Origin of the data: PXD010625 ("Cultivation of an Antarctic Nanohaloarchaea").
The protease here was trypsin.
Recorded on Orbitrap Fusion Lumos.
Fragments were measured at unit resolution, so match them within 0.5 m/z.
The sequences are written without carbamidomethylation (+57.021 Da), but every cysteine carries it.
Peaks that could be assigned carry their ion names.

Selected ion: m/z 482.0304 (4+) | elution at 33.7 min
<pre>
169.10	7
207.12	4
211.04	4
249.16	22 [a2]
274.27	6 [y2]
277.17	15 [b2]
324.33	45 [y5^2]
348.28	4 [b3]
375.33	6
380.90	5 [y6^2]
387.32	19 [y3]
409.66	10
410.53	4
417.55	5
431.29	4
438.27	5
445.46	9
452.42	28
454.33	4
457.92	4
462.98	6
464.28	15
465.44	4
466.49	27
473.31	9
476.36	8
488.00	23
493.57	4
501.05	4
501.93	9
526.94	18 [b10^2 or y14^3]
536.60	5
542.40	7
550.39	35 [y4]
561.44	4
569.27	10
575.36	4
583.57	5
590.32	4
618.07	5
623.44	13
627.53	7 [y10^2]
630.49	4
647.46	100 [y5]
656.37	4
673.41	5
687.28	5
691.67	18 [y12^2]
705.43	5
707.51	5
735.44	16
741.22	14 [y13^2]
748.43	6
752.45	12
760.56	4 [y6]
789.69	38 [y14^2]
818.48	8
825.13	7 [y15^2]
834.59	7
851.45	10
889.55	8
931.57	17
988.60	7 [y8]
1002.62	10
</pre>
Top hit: IYAPVGAHKDLLPYLVR [very strong]
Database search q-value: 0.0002 | Neutral mass: 1924.092 Da